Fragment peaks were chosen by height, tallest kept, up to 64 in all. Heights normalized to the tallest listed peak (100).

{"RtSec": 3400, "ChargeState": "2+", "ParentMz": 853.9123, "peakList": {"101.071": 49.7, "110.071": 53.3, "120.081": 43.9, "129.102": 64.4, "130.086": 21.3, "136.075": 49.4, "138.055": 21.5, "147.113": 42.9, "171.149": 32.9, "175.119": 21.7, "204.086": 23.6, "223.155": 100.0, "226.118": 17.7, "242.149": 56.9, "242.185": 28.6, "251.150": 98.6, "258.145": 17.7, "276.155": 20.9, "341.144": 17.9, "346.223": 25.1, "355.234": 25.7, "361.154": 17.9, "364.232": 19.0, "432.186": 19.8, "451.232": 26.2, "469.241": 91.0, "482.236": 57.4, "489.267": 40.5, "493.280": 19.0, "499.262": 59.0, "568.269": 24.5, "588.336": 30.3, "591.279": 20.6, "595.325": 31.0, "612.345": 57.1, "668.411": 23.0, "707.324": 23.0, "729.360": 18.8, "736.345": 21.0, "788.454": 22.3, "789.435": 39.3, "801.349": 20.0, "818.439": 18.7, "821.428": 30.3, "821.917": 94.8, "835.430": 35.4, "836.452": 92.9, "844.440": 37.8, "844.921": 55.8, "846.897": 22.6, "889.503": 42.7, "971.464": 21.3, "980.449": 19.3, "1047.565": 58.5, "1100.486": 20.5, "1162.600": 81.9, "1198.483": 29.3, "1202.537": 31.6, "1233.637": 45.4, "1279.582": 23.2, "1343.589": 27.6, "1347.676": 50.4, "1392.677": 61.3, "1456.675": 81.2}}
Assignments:
mz,ion
110.071,immonium H
136.075,immonium Y
175.119,y1
223.155,a2
251.150,b2
346.223,b3-18
364.232,b3
801.349,y7
821.917,prec-64^2+
971.464,y9
1279.582,y12-64
1343.589,y12
1392.677,y13-64
1456.675,y13
ID: HILNEEGLGTSYM(+15.99)AR (probable, 90%)
Formula: C72H115N21O25S
Mass error: +0.4 ppm
Intensity explained: 28%
Bonds covered: 5 of 14
Order taken from the database: H1-I2, N4-E6, G7-L8, G9-A14

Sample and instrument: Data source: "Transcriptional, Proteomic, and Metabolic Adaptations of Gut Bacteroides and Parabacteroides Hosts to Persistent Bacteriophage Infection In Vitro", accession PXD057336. Pellets and lyophilized supernatants were lysed in SDS/TEAB, reduced with DTT, alkylated with IAA and trypsin-digested on S-Trap columns. 1D nanoLC-MS/MS ran on a 75 cm C18 column with a 140 min gradient on an Orbitrap Exploris 480, top-15 DDA. Protease for the digest: trypsin. Run on Orbitrap Exploris 480, fragmented with HCD.